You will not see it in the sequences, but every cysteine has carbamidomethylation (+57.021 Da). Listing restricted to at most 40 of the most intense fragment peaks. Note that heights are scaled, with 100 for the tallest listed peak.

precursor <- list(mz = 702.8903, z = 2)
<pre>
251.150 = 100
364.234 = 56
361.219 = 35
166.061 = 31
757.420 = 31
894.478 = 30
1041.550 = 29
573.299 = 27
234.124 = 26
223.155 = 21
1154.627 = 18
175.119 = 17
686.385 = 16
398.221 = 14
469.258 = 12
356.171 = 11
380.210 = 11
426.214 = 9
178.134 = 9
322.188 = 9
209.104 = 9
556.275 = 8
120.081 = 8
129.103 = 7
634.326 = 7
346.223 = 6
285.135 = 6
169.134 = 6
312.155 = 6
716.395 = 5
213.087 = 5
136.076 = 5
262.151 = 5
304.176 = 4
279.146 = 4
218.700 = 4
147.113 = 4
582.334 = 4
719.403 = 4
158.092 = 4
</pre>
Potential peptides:
  IHLFHAIPDVSR - very strong, 99%
Calculated mass: 1403.7674 Da; Precursor mass error: -0.9 ppm; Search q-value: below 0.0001; Protein: Universal stress protein (uspG1, B4EX84)
What each peak is:
* 120.08 = immonium F
* 158.09 = y1-NH3
* 175.12 = y1
* 209.10 = HA internal
* 213.09 = PD internal
* 223.16 = a2
* 251.15 = b2
* 262.15 = y2
* 285.14 = FH internal
* 312.16 = PDV internal
* 322.19 = HAI internal
* 346.22 = b3-H2O
* 356.17 = FHA internal
* 361.22 = y3
* 364.23 = b3
* 398.22 = HLF internal
* 469.26 = LFHA internal
* 556.28 = y5-NH3
* 573.30 = y5
* 686.39 = y6
* 719.40 = b6
* 757.42 = y7
* 894.48 = y8
* 1041.55 = y9
* 1154.63 = y10

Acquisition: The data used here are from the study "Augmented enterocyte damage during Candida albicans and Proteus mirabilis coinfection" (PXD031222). Species listed for the study: Candida albicans and Proteus mirabilis HI4320. Experimental condition: strain: HI4320; medium: KBM cell culture medium; treatment: none (unconditioned medium); time: 5 h. Proteolytic enzyme: trypsin. Run on Q Exactive HF.